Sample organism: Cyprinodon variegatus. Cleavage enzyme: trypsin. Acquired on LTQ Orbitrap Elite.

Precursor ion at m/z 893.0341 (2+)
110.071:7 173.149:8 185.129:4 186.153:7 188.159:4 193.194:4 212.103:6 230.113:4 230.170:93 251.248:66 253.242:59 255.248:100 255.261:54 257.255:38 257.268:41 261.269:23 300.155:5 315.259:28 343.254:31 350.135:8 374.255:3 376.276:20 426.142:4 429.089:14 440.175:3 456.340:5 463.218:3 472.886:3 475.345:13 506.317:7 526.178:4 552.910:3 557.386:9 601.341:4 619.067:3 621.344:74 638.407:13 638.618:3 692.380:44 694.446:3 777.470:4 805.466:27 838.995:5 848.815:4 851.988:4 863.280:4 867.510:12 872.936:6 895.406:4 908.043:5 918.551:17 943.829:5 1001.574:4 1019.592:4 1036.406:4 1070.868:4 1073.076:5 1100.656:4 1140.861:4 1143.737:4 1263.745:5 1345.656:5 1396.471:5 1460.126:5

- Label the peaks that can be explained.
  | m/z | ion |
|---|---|
| 376.276 | y1 +K[TMT6plex] |
| 475.345 | y2 +V |
| 638.407 | y3 +Y |
| 867.510 | y5 +TQ |
| 343.254 | b1 +[TMT6plex]-L |
| 506.317 | b2 +Y |
| 621.344 | b3 +D |
| 692.380 | b4 +A |
| 805.466 | b5 +I |
| 918.551 | b6 +L |
| 1019.592 | b7 +T |
| 315.259 | a1 |
| 777.470 | a5 |
| 300.155 | internal DAI |
| 350.135 | internal YDA |
| 463.218 | internal YDAI |
| 230.170 | whole tag |

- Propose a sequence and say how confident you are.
  [TMT6plex]-LYDAILTQYVK[TMT6plex]
Conf.: confident, 99%

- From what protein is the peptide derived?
  Tetratricopeptide repeat protein 38 (A0A3Q2D021), residues 32 to 42; it is shared, with other genes numbering 2.

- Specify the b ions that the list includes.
  b1, b2, b3, b4, b5, b6 and b7.

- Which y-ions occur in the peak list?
  y1, y2, y3 and y5.